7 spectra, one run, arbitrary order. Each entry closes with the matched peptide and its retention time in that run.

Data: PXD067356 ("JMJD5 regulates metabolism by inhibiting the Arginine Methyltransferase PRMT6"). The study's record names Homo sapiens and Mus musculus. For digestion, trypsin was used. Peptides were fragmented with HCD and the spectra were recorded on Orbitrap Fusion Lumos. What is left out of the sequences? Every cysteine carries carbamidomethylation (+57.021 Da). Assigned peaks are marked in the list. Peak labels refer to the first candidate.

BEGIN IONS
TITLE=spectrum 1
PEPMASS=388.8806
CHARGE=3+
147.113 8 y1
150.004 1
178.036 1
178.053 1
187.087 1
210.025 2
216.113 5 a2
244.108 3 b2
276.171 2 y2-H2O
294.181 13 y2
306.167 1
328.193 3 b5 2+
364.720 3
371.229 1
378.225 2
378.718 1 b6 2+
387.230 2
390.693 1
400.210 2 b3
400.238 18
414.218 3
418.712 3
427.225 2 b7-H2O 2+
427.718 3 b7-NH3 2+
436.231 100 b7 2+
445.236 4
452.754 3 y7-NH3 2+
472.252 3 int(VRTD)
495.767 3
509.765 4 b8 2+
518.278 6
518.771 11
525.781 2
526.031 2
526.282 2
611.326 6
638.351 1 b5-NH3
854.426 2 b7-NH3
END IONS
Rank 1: GWRVRTDFK (confident)
tR = 26.2 min

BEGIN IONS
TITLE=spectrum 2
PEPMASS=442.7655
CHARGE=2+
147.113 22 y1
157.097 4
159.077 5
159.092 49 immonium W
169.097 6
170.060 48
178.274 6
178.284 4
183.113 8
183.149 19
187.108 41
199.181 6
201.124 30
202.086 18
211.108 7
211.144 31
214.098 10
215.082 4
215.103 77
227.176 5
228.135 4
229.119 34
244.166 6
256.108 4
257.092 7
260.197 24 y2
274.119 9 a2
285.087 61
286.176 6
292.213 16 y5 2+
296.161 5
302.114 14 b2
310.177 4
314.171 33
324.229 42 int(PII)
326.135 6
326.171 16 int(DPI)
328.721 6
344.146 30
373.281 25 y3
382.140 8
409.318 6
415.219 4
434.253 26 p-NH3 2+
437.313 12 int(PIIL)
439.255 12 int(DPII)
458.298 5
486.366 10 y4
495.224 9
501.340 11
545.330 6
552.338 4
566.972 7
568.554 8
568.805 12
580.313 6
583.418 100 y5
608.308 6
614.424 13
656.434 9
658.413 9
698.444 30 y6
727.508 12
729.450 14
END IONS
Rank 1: WDPIILK (confident)
tR = 40.3 min

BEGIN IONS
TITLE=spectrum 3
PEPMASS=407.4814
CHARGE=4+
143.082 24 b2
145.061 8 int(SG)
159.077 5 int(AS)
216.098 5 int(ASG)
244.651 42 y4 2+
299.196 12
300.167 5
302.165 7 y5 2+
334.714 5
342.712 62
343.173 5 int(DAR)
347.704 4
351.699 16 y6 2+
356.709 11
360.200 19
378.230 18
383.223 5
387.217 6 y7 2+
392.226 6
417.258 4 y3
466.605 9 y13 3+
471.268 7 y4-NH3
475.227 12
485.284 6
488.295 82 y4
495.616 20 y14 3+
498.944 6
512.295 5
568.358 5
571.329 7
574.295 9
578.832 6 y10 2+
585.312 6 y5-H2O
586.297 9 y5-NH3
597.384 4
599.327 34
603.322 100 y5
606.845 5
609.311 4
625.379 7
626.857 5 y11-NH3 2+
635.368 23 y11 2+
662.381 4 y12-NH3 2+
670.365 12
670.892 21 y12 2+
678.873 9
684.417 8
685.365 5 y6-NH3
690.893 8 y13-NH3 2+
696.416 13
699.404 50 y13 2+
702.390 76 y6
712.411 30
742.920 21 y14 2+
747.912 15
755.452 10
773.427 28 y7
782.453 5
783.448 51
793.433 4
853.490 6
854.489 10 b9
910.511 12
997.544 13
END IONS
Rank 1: AASGALRNLAVDARNK (confident)
tR = 25.8 min

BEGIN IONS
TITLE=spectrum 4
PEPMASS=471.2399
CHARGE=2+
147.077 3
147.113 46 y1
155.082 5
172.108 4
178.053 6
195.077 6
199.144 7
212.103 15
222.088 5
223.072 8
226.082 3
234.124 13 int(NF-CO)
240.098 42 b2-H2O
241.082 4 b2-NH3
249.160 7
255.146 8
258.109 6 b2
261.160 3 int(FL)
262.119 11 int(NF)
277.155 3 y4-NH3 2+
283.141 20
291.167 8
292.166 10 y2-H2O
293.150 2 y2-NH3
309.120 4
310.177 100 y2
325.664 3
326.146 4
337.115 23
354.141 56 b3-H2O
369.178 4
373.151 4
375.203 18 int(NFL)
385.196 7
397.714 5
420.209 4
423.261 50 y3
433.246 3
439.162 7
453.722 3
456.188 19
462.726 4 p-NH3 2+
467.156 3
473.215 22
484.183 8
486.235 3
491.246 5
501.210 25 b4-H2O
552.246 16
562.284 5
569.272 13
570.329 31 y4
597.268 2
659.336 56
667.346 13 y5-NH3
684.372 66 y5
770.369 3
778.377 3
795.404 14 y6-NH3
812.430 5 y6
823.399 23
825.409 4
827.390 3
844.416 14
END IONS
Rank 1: EQNFLYK (confident)
tR = 27.3 min

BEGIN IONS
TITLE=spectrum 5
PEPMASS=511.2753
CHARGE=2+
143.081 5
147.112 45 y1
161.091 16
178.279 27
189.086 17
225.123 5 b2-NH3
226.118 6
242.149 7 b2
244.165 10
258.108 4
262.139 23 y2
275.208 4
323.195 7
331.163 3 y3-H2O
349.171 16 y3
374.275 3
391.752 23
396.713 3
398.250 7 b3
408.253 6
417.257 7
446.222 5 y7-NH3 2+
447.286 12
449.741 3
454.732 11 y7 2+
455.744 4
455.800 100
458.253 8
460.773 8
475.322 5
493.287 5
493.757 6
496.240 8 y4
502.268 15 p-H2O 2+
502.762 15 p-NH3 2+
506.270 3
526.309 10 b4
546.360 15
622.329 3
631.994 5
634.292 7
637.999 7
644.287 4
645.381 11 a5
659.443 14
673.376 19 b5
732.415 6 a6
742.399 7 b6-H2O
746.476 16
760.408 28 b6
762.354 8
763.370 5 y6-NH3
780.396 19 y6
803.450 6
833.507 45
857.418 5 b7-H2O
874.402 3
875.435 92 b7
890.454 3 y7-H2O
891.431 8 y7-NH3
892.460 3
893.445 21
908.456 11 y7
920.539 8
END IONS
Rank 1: LQRQFSDK (confident)
tR = 13.3 min

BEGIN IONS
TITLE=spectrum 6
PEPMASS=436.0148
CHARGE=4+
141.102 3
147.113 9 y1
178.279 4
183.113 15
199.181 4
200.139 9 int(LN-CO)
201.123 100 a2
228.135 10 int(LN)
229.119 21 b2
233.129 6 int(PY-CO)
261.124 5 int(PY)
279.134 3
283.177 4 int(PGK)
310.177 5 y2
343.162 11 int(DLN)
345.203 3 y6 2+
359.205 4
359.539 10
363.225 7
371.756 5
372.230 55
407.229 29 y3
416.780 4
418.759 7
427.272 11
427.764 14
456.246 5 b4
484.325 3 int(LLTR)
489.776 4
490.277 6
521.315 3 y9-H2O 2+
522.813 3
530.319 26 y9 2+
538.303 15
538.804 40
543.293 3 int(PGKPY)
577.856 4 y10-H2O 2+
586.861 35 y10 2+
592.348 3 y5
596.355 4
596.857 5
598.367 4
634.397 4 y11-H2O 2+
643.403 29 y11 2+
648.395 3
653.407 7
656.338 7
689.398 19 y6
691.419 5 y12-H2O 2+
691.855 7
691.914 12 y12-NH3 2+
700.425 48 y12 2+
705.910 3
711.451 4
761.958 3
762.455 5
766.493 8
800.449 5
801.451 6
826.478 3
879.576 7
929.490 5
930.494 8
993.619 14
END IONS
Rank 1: IDLNLLTRIPGKPYK (confident)
tR = 41.2 min

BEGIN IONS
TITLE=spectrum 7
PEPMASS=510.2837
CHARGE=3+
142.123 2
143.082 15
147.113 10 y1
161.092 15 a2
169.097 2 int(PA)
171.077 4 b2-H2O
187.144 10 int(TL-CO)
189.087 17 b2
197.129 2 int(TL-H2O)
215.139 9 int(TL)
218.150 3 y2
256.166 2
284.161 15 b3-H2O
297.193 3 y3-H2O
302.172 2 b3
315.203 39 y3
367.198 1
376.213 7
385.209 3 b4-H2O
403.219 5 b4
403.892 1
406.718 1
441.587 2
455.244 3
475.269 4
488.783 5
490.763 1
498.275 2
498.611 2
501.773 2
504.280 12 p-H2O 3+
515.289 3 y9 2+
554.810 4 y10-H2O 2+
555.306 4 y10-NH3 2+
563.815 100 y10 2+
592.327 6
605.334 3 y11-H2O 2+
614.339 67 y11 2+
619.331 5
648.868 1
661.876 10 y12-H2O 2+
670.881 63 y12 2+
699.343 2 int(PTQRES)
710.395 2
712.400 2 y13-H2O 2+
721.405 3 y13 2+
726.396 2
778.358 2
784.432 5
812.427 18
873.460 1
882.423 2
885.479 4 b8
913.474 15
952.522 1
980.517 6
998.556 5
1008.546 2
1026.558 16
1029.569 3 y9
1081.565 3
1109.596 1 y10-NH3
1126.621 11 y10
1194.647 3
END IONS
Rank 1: STLTPTQRESIPAK (confident)
tR = 23.5 min